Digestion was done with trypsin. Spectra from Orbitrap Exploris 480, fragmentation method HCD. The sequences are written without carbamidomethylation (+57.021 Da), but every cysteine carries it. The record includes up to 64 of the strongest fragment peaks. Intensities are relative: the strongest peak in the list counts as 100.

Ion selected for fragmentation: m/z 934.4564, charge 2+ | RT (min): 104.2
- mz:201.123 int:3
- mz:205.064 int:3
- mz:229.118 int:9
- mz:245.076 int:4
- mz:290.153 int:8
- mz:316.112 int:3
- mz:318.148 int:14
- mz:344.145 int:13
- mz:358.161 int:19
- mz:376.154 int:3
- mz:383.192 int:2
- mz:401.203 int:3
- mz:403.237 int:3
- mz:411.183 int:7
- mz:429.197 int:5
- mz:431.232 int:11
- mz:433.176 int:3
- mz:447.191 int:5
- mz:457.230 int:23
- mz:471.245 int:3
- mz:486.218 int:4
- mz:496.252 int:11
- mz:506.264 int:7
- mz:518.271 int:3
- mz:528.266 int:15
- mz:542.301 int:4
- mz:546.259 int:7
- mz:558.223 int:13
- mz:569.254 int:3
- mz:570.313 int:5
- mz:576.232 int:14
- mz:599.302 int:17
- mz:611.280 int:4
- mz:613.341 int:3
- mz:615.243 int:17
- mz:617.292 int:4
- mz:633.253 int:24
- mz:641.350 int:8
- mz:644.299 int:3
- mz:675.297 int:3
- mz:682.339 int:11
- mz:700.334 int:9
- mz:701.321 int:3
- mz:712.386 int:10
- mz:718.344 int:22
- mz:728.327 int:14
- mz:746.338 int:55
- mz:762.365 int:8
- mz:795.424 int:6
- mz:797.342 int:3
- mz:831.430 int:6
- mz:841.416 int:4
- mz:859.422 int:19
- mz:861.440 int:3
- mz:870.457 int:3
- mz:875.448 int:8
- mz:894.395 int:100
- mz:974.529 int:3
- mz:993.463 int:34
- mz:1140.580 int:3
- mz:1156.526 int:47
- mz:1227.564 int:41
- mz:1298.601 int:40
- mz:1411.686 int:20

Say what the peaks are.
a2 = 201.12, b2 = 229.12, internal-DE = 245.08, internal-DEV = 344.15, b3 = 358.16, internal-VPGE = 383.19, internal-AYVP = 431.23, b4 = 457.23, y4 = 496.25, b5 = 570.31, y5 = 611.28, b6 = 641.35, b7 = 712.39, y7 = 797.34, b8 = 875.45, y8 = 894.40, y9 = 993.46, y10 = 1156.53, y11 = 1227.56, y12 = 1298.60, y13 = 1411.69

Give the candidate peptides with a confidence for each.
IDEVLAAYVPGEDGYTR - 99%